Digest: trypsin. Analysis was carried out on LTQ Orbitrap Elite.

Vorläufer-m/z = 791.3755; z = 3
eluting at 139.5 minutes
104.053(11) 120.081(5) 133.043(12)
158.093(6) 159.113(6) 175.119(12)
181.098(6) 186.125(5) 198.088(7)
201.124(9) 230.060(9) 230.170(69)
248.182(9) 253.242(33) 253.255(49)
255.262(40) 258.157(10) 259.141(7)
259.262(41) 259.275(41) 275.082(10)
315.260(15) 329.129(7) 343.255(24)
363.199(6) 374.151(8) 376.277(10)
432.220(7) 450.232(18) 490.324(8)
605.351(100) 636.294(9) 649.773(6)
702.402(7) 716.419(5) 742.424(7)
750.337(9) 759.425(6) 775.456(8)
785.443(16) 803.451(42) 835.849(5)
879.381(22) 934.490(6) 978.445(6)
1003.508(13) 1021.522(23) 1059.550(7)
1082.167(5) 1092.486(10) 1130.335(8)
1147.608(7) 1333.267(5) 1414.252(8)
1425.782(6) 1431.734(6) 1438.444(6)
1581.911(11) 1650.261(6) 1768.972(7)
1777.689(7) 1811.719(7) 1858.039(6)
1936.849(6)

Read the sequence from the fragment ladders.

The 3+ precursor at m/z 791.3755 corresponds to a neutral mass of 2371.105 Da.

Reading from the C-terminal end, the y series starts at water plus a proton (19.018):
y1 175.119: +156.101 = R
y3 363.199: +188.080 = a gap (could be G + M, or S + T, in either order)
y4 450.232: +87.033 = S
y? 636.294: +186.062 = a gap (could be W, or A + D, or E + G, in either order)
y? 750.337: +114.043 = N
y? 879.381: +129.044 = E
y? 978.445: +99.064 = V
y? 1092.486: +114.041 = N
End of the y ladder to MH+: 1279.63 = a gap, not read here

With a proton (1.007) as the starting point, the b ladder from the N-terminus reads:
b1 343.255: +342.248 = L/I with the terminal +229.16
b2 490.324: +147.069 = F
b3 605.351: +115.027 = D
b4 702.402: +97.051 = P
b5 803.451: +101.049 = T
b6 934.490: +131.039 = M
b7 1021.522: +87.032 = S

Joining the ladders at b 1021.522 and y 1092.486: 259.11 = a gap (could be C(+57.02) + V, or M + Q, in either order)

Putting the steps together: (+229.16)-LFDPTMS<259.11>NVEN<186.062>S<188.080>R. This is not a full sequence. L is written for L/I.

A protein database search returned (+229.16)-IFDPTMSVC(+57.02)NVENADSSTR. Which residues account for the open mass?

- VC(+57.02): calculated 259.099, observed 259.11
- AD: calculated 186.064, observed 186.062
- ST: calculated 188.080, observed 188.080
The peptide's calculated mass is 2371.099 Da.

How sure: 0.99
Ion assignments: 104.053 Imm-M; 120.081 Imm-F; 133.043 Imm-C(cam); 158.093 y1-NH3; 175.119 y1; 230.170 tag ion; 258.157 y2-H2O; 259.141 y2-NH3; 275.082 int. C(+57.02)N; 315.260 a1; 343.255 b1; 363.199 y3; 374.151 int. VC(+57.02)N; 432.220 y4-H2O; 450.232 y4; 490.324 b2; 605.351 b3; 636.294 y6; 702.402 b4; 750.337 y7; 775.456 a5; 785.443 b5-H2O; 803.451 b5; 879.381 y8; 934.490 b6; 978.445 y9; 1003.508 b7-H2O; 1021.522 b7; 1092.486 y10